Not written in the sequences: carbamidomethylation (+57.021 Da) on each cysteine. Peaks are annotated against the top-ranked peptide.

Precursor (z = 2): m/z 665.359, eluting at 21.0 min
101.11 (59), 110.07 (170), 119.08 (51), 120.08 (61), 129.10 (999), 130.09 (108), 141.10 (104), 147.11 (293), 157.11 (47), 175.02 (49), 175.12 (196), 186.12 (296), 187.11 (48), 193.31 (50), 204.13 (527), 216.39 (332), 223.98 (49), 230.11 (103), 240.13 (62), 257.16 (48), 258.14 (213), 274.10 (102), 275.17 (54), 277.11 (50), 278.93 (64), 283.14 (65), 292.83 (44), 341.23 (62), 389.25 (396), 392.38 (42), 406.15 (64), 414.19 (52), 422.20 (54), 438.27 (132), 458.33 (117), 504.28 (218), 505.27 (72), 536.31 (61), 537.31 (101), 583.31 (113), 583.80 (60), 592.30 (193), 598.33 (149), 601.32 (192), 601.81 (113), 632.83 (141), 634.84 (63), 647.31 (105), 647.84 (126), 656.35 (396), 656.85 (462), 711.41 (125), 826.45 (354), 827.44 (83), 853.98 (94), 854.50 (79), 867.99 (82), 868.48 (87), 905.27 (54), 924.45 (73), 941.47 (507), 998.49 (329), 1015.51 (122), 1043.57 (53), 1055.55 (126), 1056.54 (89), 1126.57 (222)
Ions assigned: [(147.11, "y1"), (204.13, "y2"), (389.25, "y4"), (504.28, "y5"), (341.23, "b3"), (598.33, "b5"), (711.41, "b6"), (826.45, "b7"), (941.47, "b8"), (998.49, "b9"), (1126.57, "b10"), (592.30, "b11^2+"), (129.10, "y1-H2O"), (130.09, "y1-NH3"), (186.12, "y2-H2O"), (187.11, "y2-NH3"), (924.45, "b8-NH3"), (583.31, "b11-H2O^2+"), (583.80, "b11-NH3^2+"), (656.35, "p-H2O^2+"), (656.85, "p-NH3^2+"), (101.11, "immonium K")]
Matches: {"RLAQELDDGKGK": 0.99}
Formula: C55H96N18O20; Matched intensity: 59%; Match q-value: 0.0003; From protein: Phosphoacetylglucosamine mutase (Pgm3, Q9CYR6); Precursor neutral mass: 1328.703 Da; Residues the ladder does not order: R1-A3, Q4-E5

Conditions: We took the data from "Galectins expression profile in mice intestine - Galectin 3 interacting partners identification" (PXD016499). Source organism: Mus musculus. Sample conditions: strain: C57BL/6; material: jejunum enterocytes. Proteolysis was carried out with trypsin. Fragmentation mode: HCD.